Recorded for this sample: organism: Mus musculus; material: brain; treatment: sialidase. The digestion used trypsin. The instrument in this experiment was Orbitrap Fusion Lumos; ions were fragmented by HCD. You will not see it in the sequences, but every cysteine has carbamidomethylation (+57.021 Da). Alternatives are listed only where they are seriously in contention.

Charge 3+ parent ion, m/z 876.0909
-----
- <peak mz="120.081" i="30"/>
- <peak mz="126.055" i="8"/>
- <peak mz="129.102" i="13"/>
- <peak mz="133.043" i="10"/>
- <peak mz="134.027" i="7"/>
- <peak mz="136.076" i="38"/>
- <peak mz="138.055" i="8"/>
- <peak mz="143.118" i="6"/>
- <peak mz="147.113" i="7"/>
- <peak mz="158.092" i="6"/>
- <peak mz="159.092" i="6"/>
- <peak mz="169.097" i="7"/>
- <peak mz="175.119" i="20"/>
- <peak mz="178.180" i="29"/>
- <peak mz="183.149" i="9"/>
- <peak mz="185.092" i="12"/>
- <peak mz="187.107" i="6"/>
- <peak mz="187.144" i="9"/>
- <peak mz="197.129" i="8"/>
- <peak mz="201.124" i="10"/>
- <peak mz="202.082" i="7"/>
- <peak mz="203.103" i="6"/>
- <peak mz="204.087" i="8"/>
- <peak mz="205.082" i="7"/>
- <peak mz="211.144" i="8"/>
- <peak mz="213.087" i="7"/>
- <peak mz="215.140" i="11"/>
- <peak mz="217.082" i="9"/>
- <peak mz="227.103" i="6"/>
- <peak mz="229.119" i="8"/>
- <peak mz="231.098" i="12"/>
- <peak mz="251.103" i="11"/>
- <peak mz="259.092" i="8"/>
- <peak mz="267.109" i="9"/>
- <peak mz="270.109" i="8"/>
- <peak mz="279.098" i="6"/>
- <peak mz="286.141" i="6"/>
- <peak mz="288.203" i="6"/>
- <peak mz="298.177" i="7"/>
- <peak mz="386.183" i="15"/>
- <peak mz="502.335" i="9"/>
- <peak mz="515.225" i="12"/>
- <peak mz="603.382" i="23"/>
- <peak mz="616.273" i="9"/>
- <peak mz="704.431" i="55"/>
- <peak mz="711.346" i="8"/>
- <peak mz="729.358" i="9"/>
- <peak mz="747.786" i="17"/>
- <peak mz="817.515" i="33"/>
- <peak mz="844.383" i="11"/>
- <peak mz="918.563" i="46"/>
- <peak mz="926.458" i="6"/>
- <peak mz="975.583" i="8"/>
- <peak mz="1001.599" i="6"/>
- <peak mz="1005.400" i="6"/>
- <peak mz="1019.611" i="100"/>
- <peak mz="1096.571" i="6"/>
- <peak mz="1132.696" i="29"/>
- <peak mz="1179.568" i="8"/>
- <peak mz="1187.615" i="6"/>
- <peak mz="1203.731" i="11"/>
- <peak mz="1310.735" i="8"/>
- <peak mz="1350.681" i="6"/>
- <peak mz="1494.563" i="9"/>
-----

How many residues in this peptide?
It contains 23 residues.

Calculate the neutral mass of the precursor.
2625.251 Da. Working: subtract the proton mass 1.00728 from the m/z, then multiply by 3.

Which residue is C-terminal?
Arginine [R].

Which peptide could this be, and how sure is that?
TFHETLN[Deamidated]CCGSN[Deamidated]ALTTLTTTILR (99%)

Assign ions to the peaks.
- immonium F, 120.081
- immonium C(cam), 133.043
- y1-NH3, 158.092
- y1, 175.119
- int TT-H2O, 185.092
- int TL-CO, 187.144
- int TL-H2O, 197.129
- int LN[Deamidated]-CO, 201.124
- int TT, 203.103
- int ET-H2O, 213.087
- int TL, 215.140
- int LN[Deamidated], 229.119
- int ET, 231.098
- int HE, 267.109
- y2, 288.203
- b3, 386.183
- y4, 502.335
- b4, 515.225
- y5, 603.382
- b5, 616.273
- y6, 704.431
- b6-H2O, 711.346
- b6, 729.358
- b13²⁺, 747.786
- y7, 817.515
- b7, 844.383
- y8, 918.563
- y9-H2O, 1001.599
- y9, 1019.611
- y10, 1132.696
- y11, 1203.731
- b13, 1494.563

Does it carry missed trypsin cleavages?
There are none.

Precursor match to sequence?
The computed m/z is 876.0878; the error is therefore +3.6 ppm.

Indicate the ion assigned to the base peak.
Peak m/z 1019.611 -> y9: the last 9 residues (TTLTTTILR), charge 1+.